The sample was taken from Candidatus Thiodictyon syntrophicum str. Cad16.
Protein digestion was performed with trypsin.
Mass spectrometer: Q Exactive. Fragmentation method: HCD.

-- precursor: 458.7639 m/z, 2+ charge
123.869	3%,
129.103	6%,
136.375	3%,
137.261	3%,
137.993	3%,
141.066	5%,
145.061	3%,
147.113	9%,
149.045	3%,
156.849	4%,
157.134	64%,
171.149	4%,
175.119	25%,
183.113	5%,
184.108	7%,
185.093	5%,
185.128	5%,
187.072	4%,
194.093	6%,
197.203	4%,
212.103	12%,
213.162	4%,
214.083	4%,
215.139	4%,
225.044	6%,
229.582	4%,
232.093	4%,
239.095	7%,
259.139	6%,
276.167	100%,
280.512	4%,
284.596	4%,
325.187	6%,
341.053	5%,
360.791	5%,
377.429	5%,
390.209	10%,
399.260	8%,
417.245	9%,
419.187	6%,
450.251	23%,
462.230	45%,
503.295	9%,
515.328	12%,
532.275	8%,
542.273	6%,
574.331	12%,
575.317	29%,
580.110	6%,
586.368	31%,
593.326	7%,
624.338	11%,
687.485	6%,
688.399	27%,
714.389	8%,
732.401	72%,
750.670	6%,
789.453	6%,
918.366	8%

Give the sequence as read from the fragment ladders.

Precursor m/z 458.7639 at 2+ works out to 915.513 Da neutral mass.

y series, C-terminal residue first, counted from water plus a proton (19.018):
y1 175.119: +156.101 = R
y2 276.167: +101.048 = T
y? 390.209: +114.042 = maybe N, or G + G
y? 503.295: +113.086 = L/I
y? 574.331: +71.036 = A
y? 732.401: +158.070 = a mass that would fit A + S, or G + T
Subtracting the last y ion from MH+: 184.12 = a mass that would fit A + L/I

Partial sequence: <gap 184.12><gap 158.070>AL<gap 114.042>TR. Mass does not tell L from I, so L stands for either.

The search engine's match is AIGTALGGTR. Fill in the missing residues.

The gap of 184.12 is AI, calculated 184.121.
The gap of 158.070 is GT, calculated 158.069.
The gap of 114.042 is GG, calculated 114.043.
Whole peptide: calculated 915.514 Da, measured 915.513.

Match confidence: 0.99
Peak assignments:
175.119,y1
276.167,y2
390.209,y4
503.295,y5
574.331,y6
732.401,y8
185.128,b2
259.139,y2-NH3
714.389,y8-H2O
325.187,b4-H2O
157.134,a2
450.251,precursor-NH3^2+